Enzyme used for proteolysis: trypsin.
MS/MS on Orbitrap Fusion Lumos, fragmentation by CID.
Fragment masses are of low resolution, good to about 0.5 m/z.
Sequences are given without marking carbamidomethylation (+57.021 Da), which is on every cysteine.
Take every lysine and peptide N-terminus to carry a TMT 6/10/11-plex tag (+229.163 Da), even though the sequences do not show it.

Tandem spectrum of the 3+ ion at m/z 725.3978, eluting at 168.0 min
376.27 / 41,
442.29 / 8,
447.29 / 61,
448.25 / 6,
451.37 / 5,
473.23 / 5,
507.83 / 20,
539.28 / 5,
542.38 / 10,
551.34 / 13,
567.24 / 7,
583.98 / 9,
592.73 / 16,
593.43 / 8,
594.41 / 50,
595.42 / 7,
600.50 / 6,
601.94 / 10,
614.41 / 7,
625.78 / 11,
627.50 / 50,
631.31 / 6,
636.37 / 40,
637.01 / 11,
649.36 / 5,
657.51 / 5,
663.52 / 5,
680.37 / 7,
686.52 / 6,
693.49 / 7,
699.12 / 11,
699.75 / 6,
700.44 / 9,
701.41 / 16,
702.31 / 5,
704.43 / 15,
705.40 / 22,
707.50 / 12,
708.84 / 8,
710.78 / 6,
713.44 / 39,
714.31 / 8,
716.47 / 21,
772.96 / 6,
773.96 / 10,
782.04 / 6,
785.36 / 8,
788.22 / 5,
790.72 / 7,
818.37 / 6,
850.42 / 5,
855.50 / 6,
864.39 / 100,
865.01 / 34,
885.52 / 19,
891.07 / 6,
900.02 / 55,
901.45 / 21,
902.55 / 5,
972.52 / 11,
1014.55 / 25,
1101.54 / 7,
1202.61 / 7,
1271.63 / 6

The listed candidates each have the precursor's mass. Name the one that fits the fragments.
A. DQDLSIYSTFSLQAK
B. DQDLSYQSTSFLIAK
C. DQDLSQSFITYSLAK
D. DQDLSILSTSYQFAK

D, i.e. DQDLSILSTSYQFAK. The matched b and y ions number 8 for A, 6 for B, 6 for C and 14 for D.

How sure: almost certain
Fragment matches: 376.27: y1, 447.29: y2, 594.41: y3, 885.52: y5, 972.52: y6, 473.23: b2, 701.41: b4, 901.45: b6, 1014.55: b7, 507.83: b7^2+, 1101.54: b8, 551.34: b8^2+, 1202.61: b9, 601.94: b9^2+, 864.39: b13^2+, 900.02: b14^2+, 704.43: y4-H2O, 705.40: y4-NH3, 542.38: b8-H2O^2+, 592.73: b9-H2O^2+, 1271.63: b10-H2O, 636.37: b10-H2O^2+, 855.50: b13-H2O^2+, 891.07: b14-H2O^2+, 448.25: y2 13C, 595.42: y3 13C, 702.31: b4 13C, 902.55: b6 13C